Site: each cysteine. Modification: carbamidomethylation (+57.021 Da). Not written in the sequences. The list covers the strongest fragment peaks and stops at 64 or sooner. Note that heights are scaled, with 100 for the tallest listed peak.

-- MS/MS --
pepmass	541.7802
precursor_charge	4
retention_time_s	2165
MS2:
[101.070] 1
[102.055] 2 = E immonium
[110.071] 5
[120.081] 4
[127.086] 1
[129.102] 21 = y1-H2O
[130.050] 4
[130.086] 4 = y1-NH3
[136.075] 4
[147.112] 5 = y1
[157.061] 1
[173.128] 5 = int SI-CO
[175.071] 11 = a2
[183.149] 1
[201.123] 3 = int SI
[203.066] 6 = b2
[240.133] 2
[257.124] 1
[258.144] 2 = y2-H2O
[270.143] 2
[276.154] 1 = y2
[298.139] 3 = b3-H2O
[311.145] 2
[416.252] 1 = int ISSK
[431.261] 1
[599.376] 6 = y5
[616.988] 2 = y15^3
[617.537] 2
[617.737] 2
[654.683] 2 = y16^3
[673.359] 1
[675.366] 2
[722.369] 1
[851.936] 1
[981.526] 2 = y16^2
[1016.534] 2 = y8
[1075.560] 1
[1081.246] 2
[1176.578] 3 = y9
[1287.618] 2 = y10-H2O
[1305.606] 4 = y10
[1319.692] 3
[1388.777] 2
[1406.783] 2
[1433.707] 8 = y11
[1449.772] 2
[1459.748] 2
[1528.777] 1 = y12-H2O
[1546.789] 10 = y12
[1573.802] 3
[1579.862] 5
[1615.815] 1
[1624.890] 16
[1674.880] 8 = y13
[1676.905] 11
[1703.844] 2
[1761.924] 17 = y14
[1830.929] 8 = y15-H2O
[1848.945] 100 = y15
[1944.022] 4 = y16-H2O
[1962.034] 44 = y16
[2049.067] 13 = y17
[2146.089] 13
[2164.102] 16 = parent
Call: DSISSKLKECCEKPLLEK (almost certain)
Mods: only the fixed ones
Calculated monoisotopic mass: 2163.0915 Da
Mass error: +0.1 ppm
Backbone bonds with an ion: 13 of 17
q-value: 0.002
From protein: Albumin (ALB, P02768)
Protein positions: 293-310

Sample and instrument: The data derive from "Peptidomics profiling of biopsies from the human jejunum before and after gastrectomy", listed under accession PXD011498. Species of origin: Homo sapiens. Recorded for this sample: material: jejunum biopsy tissue; extract: peptides, guanidine HCl homogenate, acetonitrile precipitation, HLB solid phase extraction, reduced and alkylated. Digestion enzyme: none used. Tandem mass spectra were obtained on Q Exactive.